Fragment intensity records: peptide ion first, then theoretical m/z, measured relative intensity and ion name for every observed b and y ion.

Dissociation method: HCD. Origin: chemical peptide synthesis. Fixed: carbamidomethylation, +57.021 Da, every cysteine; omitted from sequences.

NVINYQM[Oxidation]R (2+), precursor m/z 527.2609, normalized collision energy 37
175.119	24	y1
214.119	100	b2
322.154	7	y2
327.203	15	b3
450.213	17	y3
613.276	24	y4
727.319	59	y5
840.403	49	y6

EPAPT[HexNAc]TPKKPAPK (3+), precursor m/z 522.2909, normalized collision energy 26
147.113	2	y1
227.103	2	b2
244.166	35	y2
315.203	2	y3
383.253	5	y7++
412.255	17	y4
433.777	7	y8++
540.350	4	y5
585.840	11	y9++
634.366	100	y10++
669.885	62	y11++
765.498	20	y7
866.546	5	y8

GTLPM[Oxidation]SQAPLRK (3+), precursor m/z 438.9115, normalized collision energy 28
159.076	6	b2
257.179	3	y4++
400.243	2	y7++
473.761	7	y8++
513.351	14	y4
522.287	100	y9++
578.829	14	y10++
584.388	7	y5
712.446	3	y6
799.478	15	y7
946.514	4	y8

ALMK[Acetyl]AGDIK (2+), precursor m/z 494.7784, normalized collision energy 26
147.113	7	y1
185.128	37	b2
260.197	30	y2
316.169	4	b3
337.198	2	y6++
375.224	3	y3
402.718	54	y7++
432.245	12	y4
459.260	15	y8++
486.274	7	b4
503.282	34	y5
557.312	4	b5
673.388	46	y6
729.360	5	b7
804.428	100	y7
917.512	2	y8

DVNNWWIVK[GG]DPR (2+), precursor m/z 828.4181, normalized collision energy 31
175.119	6	y1
215.103	4	b2
272.172	100	y2
329.146	5	b3
387.199	6	y3
443.188	11	b4
629.268	12	b5
629.337	7	y4
728.405	28	y5
815.347	5	b6
841.489	30	y6
928.431	2	b7
1027.568	50	y7
1213.648	13	y8

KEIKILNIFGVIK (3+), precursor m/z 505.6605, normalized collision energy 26
147.113	62	y1
260.197	25	y2
282.181	6	y5++
306.708	12	b5++
363.250	25	b6++
371.229	19	b3
416.287	38	y4
420.271	12	b7++
452.287	12	y8++
476.813	19	b8++
499.324	12	b4
563.355	100	y5
572.876	19	y10++
578.858	12	b10++
612.408	12	b5
628.392	31	b11++
629.418	44	y11++
676.439	38	y6
684.934	44	b12++
693.940	75	y12++
790.482	38	y7
903.566	12	y8

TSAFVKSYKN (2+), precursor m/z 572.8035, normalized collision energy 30
133.061	40	y1
189.087	85	b2
260.124	77	b3
407.193	47	b4
443.245	37	y7++
478.764	100	y8++
522.280	74	y9++
639.346	68	y5
721.388	44	b7
738.414	64	y6
885.483	84	y7
956.520	76	y8